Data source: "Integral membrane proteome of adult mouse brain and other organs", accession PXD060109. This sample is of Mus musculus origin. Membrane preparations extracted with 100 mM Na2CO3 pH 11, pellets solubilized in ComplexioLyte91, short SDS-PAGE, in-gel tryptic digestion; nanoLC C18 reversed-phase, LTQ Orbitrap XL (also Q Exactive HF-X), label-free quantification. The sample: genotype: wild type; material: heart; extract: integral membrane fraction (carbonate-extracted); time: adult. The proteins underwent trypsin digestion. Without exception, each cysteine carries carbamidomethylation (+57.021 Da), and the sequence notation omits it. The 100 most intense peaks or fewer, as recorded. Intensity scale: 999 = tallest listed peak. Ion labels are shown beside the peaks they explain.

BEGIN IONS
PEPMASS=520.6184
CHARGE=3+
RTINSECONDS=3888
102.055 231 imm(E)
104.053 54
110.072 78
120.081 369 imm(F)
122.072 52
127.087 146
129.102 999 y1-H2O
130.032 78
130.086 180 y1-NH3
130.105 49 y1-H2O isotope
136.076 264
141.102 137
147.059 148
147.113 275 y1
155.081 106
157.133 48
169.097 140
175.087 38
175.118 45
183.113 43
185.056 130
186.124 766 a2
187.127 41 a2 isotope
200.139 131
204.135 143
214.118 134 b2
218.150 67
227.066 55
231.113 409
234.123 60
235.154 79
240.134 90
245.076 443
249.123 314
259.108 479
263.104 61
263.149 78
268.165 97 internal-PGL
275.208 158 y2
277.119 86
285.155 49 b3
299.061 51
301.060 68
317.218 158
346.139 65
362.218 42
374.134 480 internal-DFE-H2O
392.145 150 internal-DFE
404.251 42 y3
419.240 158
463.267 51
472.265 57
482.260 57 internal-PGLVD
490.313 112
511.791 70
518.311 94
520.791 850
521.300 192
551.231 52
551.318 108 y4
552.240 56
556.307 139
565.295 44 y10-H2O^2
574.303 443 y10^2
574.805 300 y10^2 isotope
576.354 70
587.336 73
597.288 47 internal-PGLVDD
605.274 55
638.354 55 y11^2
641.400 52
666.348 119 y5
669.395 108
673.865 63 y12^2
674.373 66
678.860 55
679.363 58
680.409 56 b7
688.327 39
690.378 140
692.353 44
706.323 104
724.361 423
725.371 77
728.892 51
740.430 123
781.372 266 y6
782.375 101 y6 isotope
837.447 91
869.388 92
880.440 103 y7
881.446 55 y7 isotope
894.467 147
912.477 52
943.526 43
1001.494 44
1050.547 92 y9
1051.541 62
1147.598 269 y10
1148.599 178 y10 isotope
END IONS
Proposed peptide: NVAKPGLVDDFEKK
Assignment confidence: almost certain
Competing matches: n/a
PTMs: none
Chemical formula: C70H114N18O22
Mass error: -1.4 ppm
Cleavages seen: 11 of 13
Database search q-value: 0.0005
Protein: ATP synthase peripheral stalk subunit d, mitochondrial (Atp5pd, Q9DCX2)
Protein positions: 60-73
Protein's organism: Mus musculus
Observed mass: 1558.833 Da
Stretches of unproven order: N1-V2, G6-L7